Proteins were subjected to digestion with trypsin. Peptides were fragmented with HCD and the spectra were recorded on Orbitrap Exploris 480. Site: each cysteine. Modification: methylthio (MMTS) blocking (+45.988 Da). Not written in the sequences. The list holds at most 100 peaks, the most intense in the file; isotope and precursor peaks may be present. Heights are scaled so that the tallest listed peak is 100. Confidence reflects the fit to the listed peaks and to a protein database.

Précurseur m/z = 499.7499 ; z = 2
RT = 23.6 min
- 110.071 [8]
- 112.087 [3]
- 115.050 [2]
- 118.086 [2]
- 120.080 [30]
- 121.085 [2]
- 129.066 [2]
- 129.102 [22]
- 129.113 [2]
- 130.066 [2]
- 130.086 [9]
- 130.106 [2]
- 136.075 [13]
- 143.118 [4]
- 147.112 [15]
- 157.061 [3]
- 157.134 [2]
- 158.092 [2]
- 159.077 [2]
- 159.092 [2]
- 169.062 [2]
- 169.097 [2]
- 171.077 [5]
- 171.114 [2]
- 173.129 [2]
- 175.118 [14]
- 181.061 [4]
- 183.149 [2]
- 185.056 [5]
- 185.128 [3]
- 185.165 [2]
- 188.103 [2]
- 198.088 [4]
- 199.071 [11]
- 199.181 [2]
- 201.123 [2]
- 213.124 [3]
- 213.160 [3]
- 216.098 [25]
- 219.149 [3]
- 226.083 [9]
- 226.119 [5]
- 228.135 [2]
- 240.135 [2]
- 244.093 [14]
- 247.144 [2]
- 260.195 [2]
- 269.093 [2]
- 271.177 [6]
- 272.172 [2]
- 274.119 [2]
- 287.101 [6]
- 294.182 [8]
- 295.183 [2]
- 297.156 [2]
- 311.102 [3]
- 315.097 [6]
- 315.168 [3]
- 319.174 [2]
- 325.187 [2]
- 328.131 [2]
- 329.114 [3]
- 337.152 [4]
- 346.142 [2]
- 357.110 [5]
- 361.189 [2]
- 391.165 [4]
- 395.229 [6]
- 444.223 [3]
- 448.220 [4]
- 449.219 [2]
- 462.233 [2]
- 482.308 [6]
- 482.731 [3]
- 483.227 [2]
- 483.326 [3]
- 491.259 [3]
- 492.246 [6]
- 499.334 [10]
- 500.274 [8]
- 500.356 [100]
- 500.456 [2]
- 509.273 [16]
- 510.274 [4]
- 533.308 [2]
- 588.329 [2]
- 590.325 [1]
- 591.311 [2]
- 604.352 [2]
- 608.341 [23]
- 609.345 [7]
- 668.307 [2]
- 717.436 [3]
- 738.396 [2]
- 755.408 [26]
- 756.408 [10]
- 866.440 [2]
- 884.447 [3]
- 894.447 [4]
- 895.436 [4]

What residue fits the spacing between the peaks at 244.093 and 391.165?
The match is phenylalanine (F): gap 147.072, residue mass 147.068.

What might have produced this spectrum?
NEFVNTFK
Match confidence: confident

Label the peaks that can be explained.
147.112 [y1]; 294.182 [y2]; 395.229 [y3]; 509.273 [y4]; 608.341 [y5]; 755.408 [y6]; 884.447 [y7]; 244.093 [b2]; 391.165 [b3]; 129.102 [y1-H2O]; 130.086 [y1-NH3]; 491.259 [y4-H2O]; 492.246 [y4-NH3]; 590.325 [y5-H2O]; 591.311 [y5-NH3]; 866.440 [y7-H2O]; 226.083 [b2-H2O]; 216.098 [a2]; 219.149 [int. FV-CO]; 247.144 [int. FV]; 297.156 [int. VNT-H2O]; 315.168 [int. VNT]; 361.189 [int. FVN]; 462.233 [int. FVNT]; 120.080 [imm. F]; 121.085 [imm. F isotope]; 295.183 [y2 isotope]; 510.274 [y4 isotope]; 609.345 [y5 isotope]; 756.408 [y6 isotope]

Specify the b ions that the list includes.
b2 and b3.

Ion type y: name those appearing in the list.
y1, y2, y3, y4, y5, y6 and y7.